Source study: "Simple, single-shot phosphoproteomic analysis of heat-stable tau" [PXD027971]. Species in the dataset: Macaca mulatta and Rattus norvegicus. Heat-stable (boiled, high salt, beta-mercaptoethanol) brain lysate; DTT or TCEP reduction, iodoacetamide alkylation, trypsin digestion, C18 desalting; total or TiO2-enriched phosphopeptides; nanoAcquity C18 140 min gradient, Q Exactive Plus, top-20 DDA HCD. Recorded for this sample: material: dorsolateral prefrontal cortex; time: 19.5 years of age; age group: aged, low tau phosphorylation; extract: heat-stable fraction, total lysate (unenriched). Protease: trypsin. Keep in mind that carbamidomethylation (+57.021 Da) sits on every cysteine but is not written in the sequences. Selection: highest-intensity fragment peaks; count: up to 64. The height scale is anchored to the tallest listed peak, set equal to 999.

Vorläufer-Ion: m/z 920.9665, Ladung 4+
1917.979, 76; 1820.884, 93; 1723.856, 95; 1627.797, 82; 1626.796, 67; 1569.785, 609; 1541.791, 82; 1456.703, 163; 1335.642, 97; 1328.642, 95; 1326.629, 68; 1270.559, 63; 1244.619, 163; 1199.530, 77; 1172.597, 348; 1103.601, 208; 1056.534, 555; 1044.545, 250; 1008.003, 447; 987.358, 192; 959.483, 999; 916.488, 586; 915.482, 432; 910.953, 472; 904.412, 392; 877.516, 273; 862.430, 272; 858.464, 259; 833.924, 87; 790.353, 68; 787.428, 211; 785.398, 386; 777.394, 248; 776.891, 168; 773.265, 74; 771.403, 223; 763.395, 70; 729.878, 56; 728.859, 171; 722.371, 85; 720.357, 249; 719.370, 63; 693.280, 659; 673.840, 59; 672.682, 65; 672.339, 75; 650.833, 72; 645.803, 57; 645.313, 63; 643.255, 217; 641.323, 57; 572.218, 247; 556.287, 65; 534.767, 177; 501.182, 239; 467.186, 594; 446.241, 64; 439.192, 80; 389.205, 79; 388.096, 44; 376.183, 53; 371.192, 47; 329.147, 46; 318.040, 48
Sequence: [Acetyl]-ASEHPEPPKAELQLPPPPPPGHYGAWAAQELQAK
Match confidence: 90%
Not ruled out: none in contention
Calculated mass: 3679.8423 Da; Precursor error: -1.5 ppm; Share of listed intensity explained: 61%; Bond coverage: 14 of 33; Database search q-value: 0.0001; Precursor neutral mass: 3679.837 Da; Order not shown by the fragments: A1-H4, P5-E6, P7-L12, P20-Y23, G24-A25, A28-K34
Identified fragments: 329.147 internal-AQE, 371.192 internal-ELQ, 439.192 a4, 446.241 internal-PPPPG, 467.186 b4, 556.287 b15³⁺, 672.339 y19³⁺, 693.280 b6, 728.859 b13²⁺, 776.891 b14-NH3²⁺, 777.394 b14-NH3²⁺+i, 785.398 b14²⁺, 787.428 y7, 833.924 b15²⁺, 858.464 y8, 862.430 y16²⁺, 910.953 y17²⁺, 959.483 y18²⁺, 1008.003 y19²⁺, 1044.545 y9, 1056.534 y20²⁺, 1172.597 y11, 1328.642 b12, 1456.703 b13, 1541.791 a14, 1569.785 b14, 1626.796 y15, 1627.797 y15+i, 1723.856 y16, 1820.884 y17